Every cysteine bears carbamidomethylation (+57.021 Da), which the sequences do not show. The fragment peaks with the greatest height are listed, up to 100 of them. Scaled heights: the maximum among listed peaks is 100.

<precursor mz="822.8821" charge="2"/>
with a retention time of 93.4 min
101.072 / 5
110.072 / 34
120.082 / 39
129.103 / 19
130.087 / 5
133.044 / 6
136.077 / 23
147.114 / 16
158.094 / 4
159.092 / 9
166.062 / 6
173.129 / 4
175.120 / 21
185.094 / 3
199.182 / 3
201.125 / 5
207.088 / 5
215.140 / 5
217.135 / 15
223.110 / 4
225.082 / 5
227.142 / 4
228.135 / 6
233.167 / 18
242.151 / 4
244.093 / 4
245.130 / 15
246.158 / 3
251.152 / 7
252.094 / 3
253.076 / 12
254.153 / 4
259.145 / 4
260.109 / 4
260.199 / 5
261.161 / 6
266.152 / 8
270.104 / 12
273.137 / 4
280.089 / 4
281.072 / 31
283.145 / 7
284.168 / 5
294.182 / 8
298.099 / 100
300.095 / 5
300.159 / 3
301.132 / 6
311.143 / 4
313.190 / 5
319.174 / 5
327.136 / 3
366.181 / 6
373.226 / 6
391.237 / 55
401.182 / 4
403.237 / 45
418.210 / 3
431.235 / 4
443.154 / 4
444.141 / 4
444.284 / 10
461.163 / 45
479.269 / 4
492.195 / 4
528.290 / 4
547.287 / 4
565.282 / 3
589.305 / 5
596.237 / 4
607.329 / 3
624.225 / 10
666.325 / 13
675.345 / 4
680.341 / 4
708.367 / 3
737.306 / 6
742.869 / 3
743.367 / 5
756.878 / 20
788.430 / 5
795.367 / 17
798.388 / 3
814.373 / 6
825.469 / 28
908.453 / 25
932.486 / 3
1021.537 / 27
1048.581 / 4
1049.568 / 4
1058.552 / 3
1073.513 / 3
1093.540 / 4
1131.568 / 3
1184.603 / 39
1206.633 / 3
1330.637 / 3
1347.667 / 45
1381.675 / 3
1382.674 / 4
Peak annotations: 110.07 (immonium H); 120.08 (immonium F); 133.04 (a1); 136.08 (immonium Y); 158.09 (y1-NH3); 175.12 (y1); 244.09 (int. NE); 270.10 (a2); 273.14 (int. HY-CO); 280.09 (b2-H2O); 298.10 (b2); 301.13 (int. HY); 327.14 (int. YY); 401.18 (y3-NH3); 418.21 (y3); 443.15 (b3-H2O); 461.16 (b3); 565.28 (y4); 596.24 (a4); 624.23 (b4); 666.33 (y5); 737.31 (b5); 742.87 (y11^2); 743.37 (y11^2 M+1); 795.37 (y6); 814.37 (prec-NH3^2); 908.45 (y7); 1021.54 (y8); 1184.60 (y9); 1330.64 (y10-NH3); 1347.67 (y10)
Best hit: CHYYLLETFNER
Posterior probability: 99%
Alternative assignments: nothing close
Modified residues: only the fixed ones; Formula: C74H105N19O22S; Calculated mass: 1643.7402 Da; Error: +5.7 ppm; Matched intensity: 49%; Bond coverage: 10 of 11; From protein: Acyl-coenzyme A oxidase (PXP2, Q5AJD6)

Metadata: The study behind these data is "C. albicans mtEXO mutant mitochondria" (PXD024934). The origin of the sample is Candida albicans. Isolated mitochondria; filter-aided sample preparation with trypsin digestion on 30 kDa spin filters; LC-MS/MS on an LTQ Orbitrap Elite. Recorded for this sample: material: isolated mitochondria; extract: FASP trypsin digest. The protease here was trypsin. The measurements used LTQ Orbitrap Elite as the mass spectrometer and HCD for fragmentation.